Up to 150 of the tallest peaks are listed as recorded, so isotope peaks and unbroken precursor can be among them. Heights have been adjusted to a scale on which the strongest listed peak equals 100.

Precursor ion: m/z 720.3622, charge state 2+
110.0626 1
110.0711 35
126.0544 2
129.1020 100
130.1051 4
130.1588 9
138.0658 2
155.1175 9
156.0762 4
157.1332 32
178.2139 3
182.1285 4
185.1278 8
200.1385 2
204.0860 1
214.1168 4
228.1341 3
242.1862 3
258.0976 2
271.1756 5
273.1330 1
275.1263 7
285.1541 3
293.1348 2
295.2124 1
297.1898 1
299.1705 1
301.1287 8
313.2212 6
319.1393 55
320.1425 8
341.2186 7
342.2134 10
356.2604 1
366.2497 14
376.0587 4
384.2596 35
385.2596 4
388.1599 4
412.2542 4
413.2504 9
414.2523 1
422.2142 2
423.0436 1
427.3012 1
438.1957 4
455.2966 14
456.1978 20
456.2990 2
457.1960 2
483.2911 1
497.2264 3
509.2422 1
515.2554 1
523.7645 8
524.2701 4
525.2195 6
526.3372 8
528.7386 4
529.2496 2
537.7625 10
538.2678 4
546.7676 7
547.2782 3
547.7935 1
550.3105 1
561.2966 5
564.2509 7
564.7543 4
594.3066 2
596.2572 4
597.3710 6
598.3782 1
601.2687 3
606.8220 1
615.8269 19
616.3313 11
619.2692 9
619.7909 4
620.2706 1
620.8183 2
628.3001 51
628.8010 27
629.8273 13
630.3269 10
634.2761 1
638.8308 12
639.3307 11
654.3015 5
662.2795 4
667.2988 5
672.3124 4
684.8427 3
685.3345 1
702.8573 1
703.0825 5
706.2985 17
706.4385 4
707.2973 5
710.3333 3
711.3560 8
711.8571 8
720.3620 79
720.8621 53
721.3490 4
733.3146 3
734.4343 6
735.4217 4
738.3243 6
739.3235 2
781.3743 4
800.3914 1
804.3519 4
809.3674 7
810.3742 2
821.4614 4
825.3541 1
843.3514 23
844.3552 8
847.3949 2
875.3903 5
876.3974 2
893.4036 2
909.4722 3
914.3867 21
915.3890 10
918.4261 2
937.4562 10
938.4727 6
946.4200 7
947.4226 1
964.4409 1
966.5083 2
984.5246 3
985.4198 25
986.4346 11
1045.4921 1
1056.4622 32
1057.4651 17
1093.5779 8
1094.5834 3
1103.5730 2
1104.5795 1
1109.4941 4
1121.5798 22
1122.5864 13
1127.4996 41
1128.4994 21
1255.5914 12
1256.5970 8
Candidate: AIKAAAAHSYHHY [high]
PTMs: none | Chemical formula: C66H94N20O17 | Intensity explained: 67% | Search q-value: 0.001 | Order not fixed by the main ion series: none
Identified fragments:
mz,ion
110.0711,imm H
157.1332,a2
185.1278,b2
200.1385,internal KA
214.1168,internal AAA
242.1862,internal IK
271.1756,internal KAA
275.1263,internal HH
285.1541,internal AAAA
295.2124,b3-H2O
301.1287,y2-H2O
313.2212,b3
319.1393,y2
320.1425,y2 M+1
342.2134,internal KAAA
366.2497,b4-H2O
384.2596,b4
385.2596,b4 M+1
388.1599,internal HSY
427.3012,a5
455.2966,b5
456.1978,y3
456.2990,b5 M+1
525.2195,internal HSYH
526.3372,b6
528.7386,y9^2
561.2966,b11^2
564.2509,y10^2
564.7543,y10^2 M+1
597.3710,b7
598.3782,b7 M+1
619.7909,y11-NH3^2
620.8183,b12-H2O^2
628.3001,y11^2
628.8010,y11^2 M+1
629.8273,b12^2
630.3269,b12^2 M+1
684.8427,y12^2
706.2985,y5
706.4385,a8
707.2973,y5 M+1
711.3560,p-H2O^2
711.8571,p-H2O^2 M+1
720.3620,p^2
720.8621,p^2 M+1
734.4343,b8
821.4614,b9
843.3514,y6
844.3552,y6 M+1
914.3867,y7
915.3890,y7 M+1
966.5083,b10-H2O
984.5246,b10
985.4198,y8
1056.4622,y9
1057.4651,y9 M+1
1103.5730,b11-H2O
1104.5795,b11-H2O M+1
1109.4941,y10-H2O
1121.5798,b11
1122.5864,b11 M+1
1127.4996,y10
1128.4994,y10 M+1
1255.5914,y11
1256.5970,y11 M+1

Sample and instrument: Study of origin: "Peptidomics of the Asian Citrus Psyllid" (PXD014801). The sample material stems from Diaphorina citri. No protease was added before measurement. Instrument | Orbitrap Fusion Lumos.